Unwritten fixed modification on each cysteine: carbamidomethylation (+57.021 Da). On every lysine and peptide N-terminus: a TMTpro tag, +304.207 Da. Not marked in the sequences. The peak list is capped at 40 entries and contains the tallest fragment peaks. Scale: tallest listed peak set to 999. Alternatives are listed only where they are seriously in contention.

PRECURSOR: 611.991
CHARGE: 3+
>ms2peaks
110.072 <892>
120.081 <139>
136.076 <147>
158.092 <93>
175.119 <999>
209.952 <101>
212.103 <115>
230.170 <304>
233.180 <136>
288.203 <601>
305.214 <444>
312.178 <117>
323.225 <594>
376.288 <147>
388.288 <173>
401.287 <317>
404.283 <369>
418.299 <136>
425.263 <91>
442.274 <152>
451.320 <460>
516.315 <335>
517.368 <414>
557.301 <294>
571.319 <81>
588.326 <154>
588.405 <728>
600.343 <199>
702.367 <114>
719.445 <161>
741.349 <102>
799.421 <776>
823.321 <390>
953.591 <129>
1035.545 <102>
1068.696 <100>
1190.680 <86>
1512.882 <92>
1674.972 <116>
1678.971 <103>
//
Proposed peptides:
  VLAMSNDPNYLHR: firm, 99%
Modified residues: only the fixed ones | Calculated mass: 1832.9528 Da | Bond coverage: 10 of 12 | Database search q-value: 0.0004 | From protein: Serine/threonine-protein phosphatase 2A 65 kDa regulatory subunit A alpha isoform (PPP2R1A, A0A9F2RB15) | Location: 486-498 | Species: Python bivittatus | Observed mass: 1832.951 Da | Stretches of unproven order: S5-D7
Fragment assignments:
- 110.072: Imm-H
- 136.076: Imm-Y
- 158.092: y1-NH3
- 175.119: y1
- 212.103: int(PN)
- 305.214: tag ion
- 312.178: y2
- 376.288: a1
- 404.283: b1
- 425.263: y3
- 517.368: b2
- 588.326: y4
- 588.405: b3
- 702.367: y5
- 719.445: b4
- 799.421: y6
- 1035.545: b7

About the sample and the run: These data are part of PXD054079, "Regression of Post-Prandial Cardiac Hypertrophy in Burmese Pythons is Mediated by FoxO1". Origin (species): Python bivittatus. Sample details: material: heart ventricle tissue; mixed: pooled feeding timepoints (TMT multiplex). Protein digestion was performed with trypsin. Instrument | Q Exactive HF-X. Fragments with a clear isotope pattern were recalculated as singly charged ions.